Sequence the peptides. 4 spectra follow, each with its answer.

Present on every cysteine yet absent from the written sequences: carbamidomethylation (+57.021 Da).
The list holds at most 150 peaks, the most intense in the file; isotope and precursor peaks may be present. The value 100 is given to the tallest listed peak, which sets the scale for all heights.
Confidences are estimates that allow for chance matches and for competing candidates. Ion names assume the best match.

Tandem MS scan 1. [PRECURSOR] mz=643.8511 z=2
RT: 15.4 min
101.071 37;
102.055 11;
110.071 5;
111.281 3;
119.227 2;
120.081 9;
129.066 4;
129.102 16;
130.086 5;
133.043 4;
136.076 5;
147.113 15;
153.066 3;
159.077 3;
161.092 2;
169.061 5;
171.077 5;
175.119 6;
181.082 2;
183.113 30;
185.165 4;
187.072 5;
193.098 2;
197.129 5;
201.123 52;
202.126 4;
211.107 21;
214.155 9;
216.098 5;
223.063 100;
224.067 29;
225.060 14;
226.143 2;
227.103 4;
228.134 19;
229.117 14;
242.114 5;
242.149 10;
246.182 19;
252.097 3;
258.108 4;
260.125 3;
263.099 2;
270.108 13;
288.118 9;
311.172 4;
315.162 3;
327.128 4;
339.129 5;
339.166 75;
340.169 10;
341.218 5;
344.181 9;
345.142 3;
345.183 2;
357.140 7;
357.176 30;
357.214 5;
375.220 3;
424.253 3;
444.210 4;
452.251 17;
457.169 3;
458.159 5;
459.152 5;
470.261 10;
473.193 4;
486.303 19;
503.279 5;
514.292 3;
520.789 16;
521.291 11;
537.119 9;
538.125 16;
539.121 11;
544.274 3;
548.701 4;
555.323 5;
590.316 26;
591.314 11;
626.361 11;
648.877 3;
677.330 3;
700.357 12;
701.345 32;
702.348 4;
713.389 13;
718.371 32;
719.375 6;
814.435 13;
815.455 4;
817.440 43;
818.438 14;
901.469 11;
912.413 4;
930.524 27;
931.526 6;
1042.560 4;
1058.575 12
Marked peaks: y1 +K (147.113) | y2 +V (246.182) | y3 +E (375.220) | y5 +GA (503.279) | y6 +S (590.316) | y7 +Q (718.371) | y8 +V (817.440) | y9 +L (930.524) | y10 +Q (1058.575) | b2 +Q(+0.98)V (229.117) | b3 +Q (357.176) | b4 +L (470.261) | y1-H2O (129.102) | y1-NH3 (130.086) | y3-H2O (357.214) | y7-H2O (700.357) | y7-NH3 (701.345) | y10-H2O²⁺ (520.789) | b2-H2O (211.107) | b3-H2O (339.166) | b4-H2O (452.251) | a1 (102.055) | a2 (201.123) | internal GA (129.066) | internal QL-CO (214.155) | internal QS (216.098) | internal VQ (228.134) | internal QL (242.149) | internal GAE (258.108) | internal VQL (341.218) | internal SGAE (345.142) | immonium Q (101.071) | a2 iso1 (202.126) | b3-H2O iso1 (340.169) | y10-H2O²⁺ iso1 (521.291) | y6 iso1 (591.314) | y7-NH3 iso1 (702.348) | y7 iso1 (719.375) | y8 iso1 (818.438) | y9 iso1 (931.526)
Ranking: {"Q(+0.98)VQLVQSGAEVK": "99%"}
Chemical formula: C55H95N15O20
Calculated monoisotopic mass: 1285.6878 Da
Cleavages seen: 9 of 11

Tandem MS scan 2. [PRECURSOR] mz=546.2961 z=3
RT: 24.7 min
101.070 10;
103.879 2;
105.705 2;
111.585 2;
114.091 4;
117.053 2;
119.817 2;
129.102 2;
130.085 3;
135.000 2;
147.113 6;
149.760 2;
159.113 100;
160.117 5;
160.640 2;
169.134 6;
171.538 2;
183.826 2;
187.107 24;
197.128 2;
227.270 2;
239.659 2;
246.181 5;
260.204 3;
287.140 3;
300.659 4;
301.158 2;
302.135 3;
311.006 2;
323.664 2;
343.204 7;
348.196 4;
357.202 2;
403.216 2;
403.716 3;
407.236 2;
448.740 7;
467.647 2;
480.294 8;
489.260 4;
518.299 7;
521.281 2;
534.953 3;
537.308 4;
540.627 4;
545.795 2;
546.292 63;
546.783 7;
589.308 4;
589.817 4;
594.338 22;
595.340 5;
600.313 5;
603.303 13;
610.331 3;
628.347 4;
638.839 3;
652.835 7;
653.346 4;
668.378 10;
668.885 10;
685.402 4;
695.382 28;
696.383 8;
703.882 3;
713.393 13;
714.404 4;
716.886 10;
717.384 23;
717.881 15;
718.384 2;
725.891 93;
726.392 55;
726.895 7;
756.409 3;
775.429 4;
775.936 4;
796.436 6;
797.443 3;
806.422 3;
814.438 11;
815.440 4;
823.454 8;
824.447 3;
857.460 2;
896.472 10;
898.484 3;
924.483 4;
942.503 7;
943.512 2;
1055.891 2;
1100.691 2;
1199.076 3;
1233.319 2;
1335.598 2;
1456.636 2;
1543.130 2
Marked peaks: y1 +K (147.113) | y2 +V (246.181) | y4 +PH (480.294) | y5 +G (537.308) | y6 +G (594.338) | y7 +T (695.382) | y7²⁺ (348.196) | y8 +Q (823.454) | y9 +T (924.483) | y13²⁺ (668.378) | y14²⁺ +D (725.891) | y15²⁺ +V (775.429) | b2 +SV (187.107) | b3 +D (302.135) | b6 +ARA (600.313) | b6²⁺ (300.659) | b7 +L (713.393) | b7²⁺ (357.202) | b8 +T (814.438) | b9 +Q (942.503) | y1-H2O (129.102) | y1-NH3 (130.085) | y8-NH3 (806.422) | y8-H2O²⁺ (403.216) | y8-NH3²⁺ (403.716) | y14-H2O²⁺ (716.886) | y14-NH3²⁺ (717.384) | b8-H2O (796.436) | a2 (159.113) | a7 (685.402) | prec-NH3³⁺ (540.627) | immonium Q (101.070) | a2 iso1 (160.117) | b6²⁺ iso1 (301.158) | y6 iso1 (595.340) | y13²⁺ iso1 (668.885) | y7 iso1 (696.383) | y14-NH3²⁺ iso1 (717.881) | y14-NH3²⁺ iso2 (718.384) | y14²⁺ iso1 (726.392) | y14²⁺ iso2 (726.895) | y15²⁺ iso1 (775.936) | b8-H2O iso1 (797.443) | b8 iso1 (815.440) | b9 iso1 (943.512)
Ranking: {"SVDARALTQTGGPHVK": "99%"}
Chemical formula: C69H117N23O23
Calculated monoisotopic mass: 1635.8693 Da
Cleavages seen: 12 of 15
Source protein: Filamin-A (FLNA, P21333)

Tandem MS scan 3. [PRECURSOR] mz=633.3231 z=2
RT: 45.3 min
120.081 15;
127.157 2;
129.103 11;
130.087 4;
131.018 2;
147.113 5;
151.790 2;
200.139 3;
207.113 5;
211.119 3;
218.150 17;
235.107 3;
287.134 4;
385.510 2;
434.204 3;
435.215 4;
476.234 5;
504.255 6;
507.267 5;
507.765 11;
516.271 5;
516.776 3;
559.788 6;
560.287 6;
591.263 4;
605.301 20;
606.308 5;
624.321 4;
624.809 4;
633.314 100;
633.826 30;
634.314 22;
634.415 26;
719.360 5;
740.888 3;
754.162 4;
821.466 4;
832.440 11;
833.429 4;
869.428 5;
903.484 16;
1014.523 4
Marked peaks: y1 +K (147.113) | y2 +A (218.150) | y4 +EE (476.234) | y5 +D (591.263) | y6 +K (719.360) | y7 +L (832.440) | y8 +A (903.484) | y9²⁺ +Q (516.271) | y10²⁺ +S (559.788) | b2 +FS (235.107) | b4 +QA (434.204) | y1-H2O (129.103) | y1-NH3 (130.087) | y2-H2O (200.139) | y9-NH3 (1014.523) | y9-H2O²⁺ (507.267) | y9-NH3²⁺ (507.765) | a2 (207.113) | prec-H2O²⁺ (624.321) | prec-NH3²⁺ (624.809) | internal SQA (287.134) | immonium F (120.081) | y9²⁺ iso1 (516.776) | y10²⁺ iso1 (560.287)
Ranking: {"FSQALKDEEAK": "99%"}
Chemical formula: C55H88N14O20
Calculated monoisotopic mass: 1264.6299 Da
Cleavages seen: 9 of 10
Source protein: Coiled-coil domain-containing protein 89 (CCDC89, Q8N998)

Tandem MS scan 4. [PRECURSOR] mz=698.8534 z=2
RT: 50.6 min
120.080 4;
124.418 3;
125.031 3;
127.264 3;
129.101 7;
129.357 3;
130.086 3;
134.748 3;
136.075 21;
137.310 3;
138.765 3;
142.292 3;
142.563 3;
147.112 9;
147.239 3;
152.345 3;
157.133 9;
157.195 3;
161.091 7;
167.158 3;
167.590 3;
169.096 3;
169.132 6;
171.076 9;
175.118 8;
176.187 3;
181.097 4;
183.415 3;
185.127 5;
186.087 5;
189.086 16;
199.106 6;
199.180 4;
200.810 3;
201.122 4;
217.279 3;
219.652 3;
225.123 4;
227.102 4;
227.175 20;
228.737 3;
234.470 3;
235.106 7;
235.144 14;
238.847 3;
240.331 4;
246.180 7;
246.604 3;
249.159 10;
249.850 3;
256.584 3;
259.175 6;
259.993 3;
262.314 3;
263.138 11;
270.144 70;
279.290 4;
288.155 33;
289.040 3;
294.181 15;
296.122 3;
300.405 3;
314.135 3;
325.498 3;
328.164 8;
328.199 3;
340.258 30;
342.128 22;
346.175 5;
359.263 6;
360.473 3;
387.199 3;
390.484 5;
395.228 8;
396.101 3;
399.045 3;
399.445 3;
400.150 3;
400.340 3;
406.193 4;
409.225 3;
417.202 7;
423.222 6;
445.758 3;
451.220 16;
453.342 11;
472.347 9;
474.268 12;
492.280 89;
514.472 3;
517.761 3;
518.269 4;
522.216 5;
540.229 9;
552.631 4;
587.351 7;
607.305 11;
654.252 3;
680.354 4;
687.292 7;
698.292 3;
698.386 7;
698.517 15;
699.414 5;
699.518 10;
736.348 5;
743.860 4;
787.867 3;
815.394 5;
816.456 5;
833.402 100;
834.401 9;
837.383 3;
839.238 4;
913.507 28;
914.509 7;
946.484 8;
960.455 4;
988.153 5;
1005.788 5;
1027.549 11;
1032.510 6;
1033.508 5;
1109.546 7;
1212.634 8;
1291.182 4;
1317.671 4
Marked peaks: y1 +K (147.112) | y2 +F (294.181) | y3 +T (395.228) | y4 +P (492.280) | y5 +D (607.305) | y6 +E (736.348) | y7 +P (833.402) | y7²⁺ (417.202) | y8 +I (946.484) | y9 +Y (1109.546) | b2 +ST (189.086) | b3 +V (288.155) | b4 +Y (451.220) | y1-H2O (129.101) | y1-NH3 (130.086) | y4-H2O (474.268) | y7-H2O (815.394) | b2-H2O (171.076) | b3-H2O (270.144) | a2 (161.091) | a4 (423.222) | internal PT-H2O (181.097) | internal PT (199.106) | internal TV (201.122) | internal PE (227.102) | internal VY-CO (235.144) | internal VY (263.138) | internal DPT-H2O (296.122) | internal DPT (314.135) | internal PTF-H2O (328.164) | internal PED (342.128) | internal PTF (346.175) | internal PEDPT (540.229) | internal PEDPTF (687.292) | immonium F (120.080) | immonium Y (136.075) | y7 iso1 (834.401)
Ranking: {"STVYIPEDPTFK": "99%"}
Chemical formula: C65H97N13O21
Calculated monoisotopic mass: 1395.6922 Da
Cleavages seen: 10 of 11
Source protein: Ammonium transporter Rh type C (RHCG, Q9UBD6)

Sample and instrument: The biological material was derived from Homo sapiens. Fragmentation | HCD.